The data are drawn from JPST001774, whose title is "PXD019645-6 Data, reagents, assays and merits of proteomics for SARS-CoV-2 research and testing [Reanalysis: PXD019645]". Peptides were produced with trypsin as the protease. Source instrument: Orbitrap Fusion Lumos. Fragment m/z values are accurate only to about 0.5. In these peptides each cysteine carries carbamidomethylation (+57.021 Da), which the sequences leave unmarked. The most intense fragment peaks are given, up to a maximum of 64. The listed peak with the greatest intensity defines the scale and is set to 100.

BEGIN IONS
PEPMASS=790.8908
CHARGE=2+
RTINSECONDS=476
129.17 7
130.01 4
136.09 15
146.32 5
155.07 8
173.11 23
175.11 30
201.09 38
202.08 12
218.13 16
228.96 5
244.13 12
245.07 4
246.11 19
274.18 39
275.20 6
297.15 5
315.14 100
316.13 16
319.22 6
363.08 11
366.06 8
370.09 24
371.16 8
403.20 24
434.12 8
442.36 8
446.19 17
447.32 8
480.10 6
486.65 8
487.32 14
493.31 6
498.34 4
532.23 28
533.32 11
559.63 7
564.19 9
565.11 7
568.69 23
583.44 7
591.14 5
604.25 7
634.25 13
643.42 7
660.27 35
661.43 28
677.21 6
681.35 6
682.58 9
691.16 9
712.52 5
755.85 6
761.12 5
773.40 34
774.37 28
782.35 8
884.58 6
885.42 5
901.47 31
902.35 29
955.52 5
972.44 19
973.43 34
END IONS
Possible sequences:
- AENMYAQIKEEVR [confident]
Formula: C67H109N19O23S; Bonds covered: 11 of 12; Precursor neutral mass: 1579.767 Da; Order not shown by the fragments: A1-E2
Peak identities: 175.11 y1; 274.18 y2; 403.20 y3; 532.23 y4; 660.27 y5; 773.40 y6; 901.47 y7; 972.44 y8; 201.09 b2; 315.14 b3; 446.19 b4; 955.52 y8-17; 297.15 b3-18; 591.14 b5-18; 173.11 a2; 136.09 immonium Y; 533.32 y4 isotope